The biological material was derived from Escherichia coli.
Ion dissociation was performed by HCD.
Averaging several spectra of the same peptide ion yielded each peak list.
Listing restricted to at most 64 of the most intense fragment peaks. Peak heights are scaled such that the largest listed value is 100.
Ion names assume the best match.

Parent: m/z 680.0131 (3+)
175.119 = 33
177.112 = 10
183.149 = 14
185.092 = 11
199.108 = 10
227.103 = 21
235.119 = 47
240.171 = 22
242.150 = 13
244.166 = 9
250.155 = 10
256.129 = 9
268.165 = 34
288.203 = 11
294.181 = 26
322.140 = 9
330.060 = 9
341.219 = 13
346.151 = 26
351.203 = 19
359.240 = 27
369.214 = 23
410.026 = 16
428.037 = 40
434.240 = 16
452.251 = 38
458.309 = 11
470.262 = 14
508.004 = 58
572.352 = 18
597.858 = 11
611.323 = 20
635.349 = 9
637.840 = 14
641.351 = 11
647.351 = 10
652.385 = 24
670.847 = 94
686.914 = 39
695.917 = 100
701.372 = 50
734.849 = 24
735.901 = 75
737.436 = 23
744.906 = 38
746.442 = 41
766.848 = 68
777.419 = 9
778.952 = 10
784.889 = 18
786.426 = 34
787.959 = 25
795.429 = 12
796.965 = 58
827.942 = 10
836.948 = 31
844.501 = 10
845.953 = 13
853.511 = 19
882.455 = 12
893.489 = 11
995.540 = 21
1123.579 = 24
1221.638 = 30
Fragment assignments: y1 = 175.119, y2 = 288.203, y3 = 359.240, y4 = 458.309, y5 = 572.352, y14^2 = 744.906, b3 = 268.165, b4 = 369.214, y12-H3PO4^2 = 597.858, y12-H2O^2 = 637.840, y14-H3PO4^2 = 695.917, y14-H2O^2 = 735.901, y15-H3PO4^2 = 786.426, y16-H3PO4^2 = 836.948, y17-H3PO4^2 = 893.489, b3-H2O = 250.155, b4-H2O = 351.203, b5-H3PO4 = 452.251, a3 = 240.171, a4 = 341.219, prec-H3PO4^3 = 647.351
Rank 1: GPLTT[Phospho]PVGGGIRS[Phospho]LNVALR
Match confidence: medium
Other possibilities: GPLT[Phospho]TPVGGGIRS[Phospho]LNVALR, very low
The fragments leave the site open.
Source protein: Isocitrate dehydrogenase [NADP] (icd, P08200); Protein positions: 101-119; Taxon: Escherichia coli